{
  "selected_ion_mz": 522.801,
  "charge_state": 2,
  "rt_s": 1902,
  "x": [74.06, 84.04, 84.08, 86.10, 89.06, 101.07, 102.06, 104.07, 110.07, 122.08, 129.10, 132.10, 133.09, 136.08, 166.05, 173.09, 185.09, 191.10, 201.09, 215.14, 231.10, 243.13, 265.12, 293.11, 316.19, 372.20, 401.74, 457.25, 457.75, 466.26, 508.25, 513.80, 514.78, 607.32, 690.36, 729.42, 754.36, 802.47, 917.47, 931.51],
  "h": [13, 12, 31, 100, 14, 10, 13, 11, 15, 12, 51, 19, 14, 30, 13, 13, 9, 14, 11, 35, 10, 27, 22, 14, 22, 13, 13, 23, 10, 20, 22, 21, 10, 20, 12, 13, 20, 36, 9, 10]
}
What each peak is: 132.10 y1 +L; 316.19 y3 +PS; 802.47 y7; 401.74 y7 2+; 931.51 y8 +E; 466.26 y8 2+; 243.13 b2 +LE; 729.42 b6; 457.25 b8 2+ +PS; 457.75 y8-NH3 2+; 215.14 a2; 513.80 prec-H2O 2+; 185.09 internal PS; 231.10 internal ET; 74.06 immonium T; 84.04 immonium E-H2O; 84.08 immonium K-NH3; 86.10 immonium L/I; 102.06 immonium E
Putative IDs:
* LEKKETPSL, 0.99
Mods: none
Monoisotopic mass: 1043.5863 Da
Explained intensity: 56%
Bonds covered: 4 of 8
Source protein: Tetratricopeptide repeat protein 27 (TTC27, Q6P3X3)
Organism: Homo sapiens
Stretches of unproven order: K3-T6, P7-S8

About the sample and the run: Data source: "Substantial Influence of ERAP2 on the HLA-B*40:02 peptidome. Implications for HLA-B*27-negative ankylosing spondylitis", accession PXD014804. Sampled organism(s): Homo sapiens. Recorded for this sample: strain: HMy2.C1R transfected with HLA-B*40:02; material: B lymphoblastoid cells; extract: HLA class I-bound peptides (W6/32 immunoaffinity, acid elution). No protease step here; the peptides were measured undigested. These are HCD spectra acquired on Q Exactive.